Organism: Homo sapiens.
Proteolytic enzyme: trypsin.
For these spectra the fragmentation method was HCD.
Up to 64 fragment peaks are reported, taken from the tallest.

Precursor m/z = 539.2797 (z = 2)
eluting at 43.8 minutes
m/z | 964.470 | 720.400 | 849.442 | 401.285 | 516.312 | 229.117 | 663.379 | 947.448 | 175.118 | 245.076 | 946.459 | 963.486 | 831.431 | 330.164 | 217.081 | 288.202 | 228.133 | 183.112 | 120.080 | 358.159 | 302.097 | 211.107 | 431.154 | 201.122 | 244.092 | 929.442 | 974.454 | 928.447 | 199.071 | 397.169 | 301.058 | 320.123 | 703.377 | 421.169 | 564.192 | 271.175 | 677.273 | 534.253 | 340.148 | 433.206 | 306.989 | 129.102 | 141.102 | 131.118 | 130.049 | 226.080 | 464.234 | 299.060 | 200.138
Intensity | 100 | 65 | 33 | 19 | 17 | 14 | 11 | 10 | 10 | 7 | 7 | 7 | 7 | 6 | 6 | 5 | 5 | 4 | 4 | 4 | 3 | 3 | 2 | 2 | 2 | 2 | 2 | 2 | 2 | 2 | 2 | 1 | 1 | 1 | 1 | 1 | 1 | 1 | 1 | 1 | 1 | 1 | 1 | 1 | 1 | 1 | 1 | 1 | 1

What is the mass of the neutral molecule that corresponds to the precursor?
The expression (m/z − 1.00728) × 2 evaluates to 1076.545 Da.

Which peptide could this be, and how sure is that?
#1 IN[+0.9840]EGFDLLR (high)

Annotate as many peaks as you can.
964.470 is y(8) | 720.400 is y(6) | 849.442 is y(7) | 401.285 is y(3) | 516.312 is y(4) | 229.117 is b(2) | 663.379 is y(5) | 947.448 is y(8)-17 | 175.118 is y(1) | 245.076 is int. N[+0.9840]E | 946.459 is y(8)-18 | 831.431 is y(7)-18 | 330.164 is a(3) | 217.081 is int. N[+0.9840]E-28 | 288.202 is y(2) | 120.080 is F immonium | 358.159 is b(3) | 302.097 is int. N[+0.9840]EG | 211.107 is b(2)-18 | 201.122 is a(2) | 397.169 is b(4)-18 | 320.123 is int. GFD | 703.377 is y(6)-17 | 271.175 is y(2)-17 | 677.273 is b(6) | 340.148 is b(3)-18 | 433.206 is int. GFDL

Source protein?
Alcohol dehydrogenase 1C (ADH1C, P00326), residues 356 to 364.

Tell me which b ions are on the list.
b2, b3 and b6.

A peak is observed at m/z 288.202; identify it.
You are looking at y(2) at m/z 288.202, which corresponds to the last 2 residues (LR), charge 1+.